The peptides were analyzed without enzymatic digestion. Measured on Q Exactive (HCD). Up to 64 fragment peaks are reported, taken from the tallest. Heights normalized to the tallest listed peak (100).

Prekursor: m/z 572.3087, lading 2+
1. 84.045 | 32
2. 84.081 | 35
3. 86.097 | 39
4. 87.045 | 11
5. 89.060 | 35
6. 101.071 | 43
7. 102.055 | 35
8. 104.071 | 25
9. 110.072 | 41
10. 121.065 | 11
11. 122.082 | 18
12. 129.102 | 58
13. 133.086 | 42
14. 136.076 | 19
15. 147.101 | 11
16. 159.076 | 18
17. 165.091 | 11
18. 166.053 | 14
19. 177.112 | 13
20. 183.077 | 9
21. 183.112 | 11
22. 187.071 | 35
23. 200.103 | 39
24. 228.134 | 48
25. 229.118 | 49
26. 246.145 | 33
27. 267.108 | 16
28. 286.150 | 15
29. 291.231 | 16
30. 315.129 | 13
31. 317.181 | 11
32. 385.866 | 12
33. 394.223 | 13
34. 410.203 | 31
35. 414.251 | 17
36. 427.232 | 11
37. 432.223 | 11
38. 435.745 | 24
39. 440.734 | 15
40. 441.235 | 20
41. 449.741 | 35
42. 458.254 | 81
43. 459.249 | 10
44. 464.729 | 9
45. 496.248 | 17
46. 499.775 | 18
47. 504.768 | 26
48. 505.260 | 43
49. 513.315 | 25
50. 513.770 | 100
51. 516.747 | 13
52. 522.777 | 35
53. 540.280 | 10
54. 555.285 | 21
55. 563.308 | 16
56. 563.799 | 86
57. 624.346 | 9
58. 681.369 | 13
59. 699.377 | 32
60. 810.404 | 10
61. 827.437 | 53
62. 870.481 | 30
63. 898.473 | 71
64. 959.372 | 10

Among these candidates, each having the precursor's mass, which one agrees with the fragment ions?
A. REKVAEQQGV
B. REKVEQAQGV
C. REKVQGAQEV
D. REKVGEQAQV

Select D (REKVGEQAQV). Matches (b and y ions) = 4 for A, 4 for B, 4 for C and 10 for D.

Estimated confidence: high, 99%
Labelled peaks:
- 246.145: y_2
- 317.181: y_3
- 286.150: b_2
- 414.251: b_3
- 513.315: b_4
- 699.377: b_6
- 827.437: b_7
- 898.473: b_8
- 449.741: b_8++
- 513.770: b_9++
- 228.134: y_2-H2O
- 229.118: y_2-NH3
- 427.232: y_4-H2O
- 681.369: b_6-H2O
- 810.404: b_7-NH3
- 440.734: b_8-H2O++
- 504.768: b_9-H2O++
- 505.260: b_9-NH3++
- 870.481: a_8
- 563.308: prec-H2O++
- 563.799: prec-NH3++
- 315.129: internal-GEQ
- 84.045: immonium E-H2O
- 84.081: immonium K-NH3
- 101.071: immonium Q
- 102.055: immonium E